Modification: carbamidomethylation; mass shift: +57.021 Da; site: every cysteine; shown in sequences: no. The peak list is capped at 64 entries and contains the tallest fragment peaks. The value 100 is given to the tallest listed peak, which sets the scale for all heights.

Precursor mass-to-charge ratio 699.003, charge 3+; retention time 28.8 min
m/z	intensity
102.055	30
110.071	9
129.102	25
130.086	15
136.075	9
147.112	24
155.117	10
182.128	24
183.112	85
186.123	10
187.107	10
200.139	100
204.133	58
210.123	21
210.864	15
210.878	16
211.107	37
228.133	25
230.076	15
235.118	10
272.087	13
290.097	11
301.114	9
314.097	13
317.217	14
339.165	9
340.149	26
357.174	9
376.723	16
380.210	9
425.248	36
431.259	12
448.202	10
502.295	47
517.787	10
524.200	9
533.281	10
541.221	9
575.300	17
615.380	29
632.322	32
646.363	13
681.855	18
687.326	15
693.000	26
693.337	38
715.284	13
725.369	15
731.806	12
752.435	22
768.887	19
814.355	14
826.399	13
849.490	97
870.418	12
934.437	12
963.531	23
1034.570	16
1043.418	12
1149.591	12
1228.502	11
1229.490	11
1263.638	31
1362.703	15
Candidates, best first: {"QVESDSSVNDANPHIANIGK": "very high"}
Mods: none
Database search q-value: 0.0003
Precursor neutral mass: 2093.987 Da
Order not shown by the fragments: Q1-V2
Assigned peaks: {"147.11": "y1 +K", "204.13": "y2 +G", "317.22": "y3 +I", "431.26": "y4 +N", "502.30": "y5 +A", "615.38": "y6 +I", "752.44": "y7 +H", "376.72": "y7^2", "849.49": "y8 +P", "425.25": "y8^2", "963.53": "y9 +N", "1034.57": "y10 +A", "517.79": "y10^2", "1149.59": "y11 +D", "575.30": "y11^2", "1263.64": "y12 +N", "632.32": "y12^2", "1362.70": "y13 +V", "681.86": "y13^2", "725.37": "y14^2 +S", "768.89": "y15^2 +S", "826.40": "y16^2 +D", "934.44": "y18^2 +ES", "228.13": "b2 +QV", "357.17": "b3 +E", "129.10": "y1-18", "130.09": "y1-17", "186.12": "y2-18", "187.11": "y2-17", "210.12": "b2-18", "211.11": "b2-17", "339.17": "b3-18", "340.15": "b3-17", "541.22": "b5-18", "715.28": "b7-18", "814.36": "b8-18", "1043.42": "b10-18", "1228.50": "b12-18", "1229.49": "b12-17", "731.81": "b14-18^2", "200.14": "a2", "693.00": "parent-18^3", "230.08": "internal-ND", "235.12": "internal-PH", "272.09": "internal-SDS-18", "290.10": "internal-SDS", "301.11": "internal-NDA", "533.28": "internal-PHIAN", "646.36": "internal-PHIANI", "102.06": "imm. E", "110.07": "imm. H", "693.34": "parent-18^3 13C"}

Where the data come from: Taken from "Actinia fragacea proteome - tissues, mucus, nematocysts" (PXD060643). The material is from Actinia fragacea. Proteins were proteolysed with trypsin. The spectra were recorded on Q Exactive HF.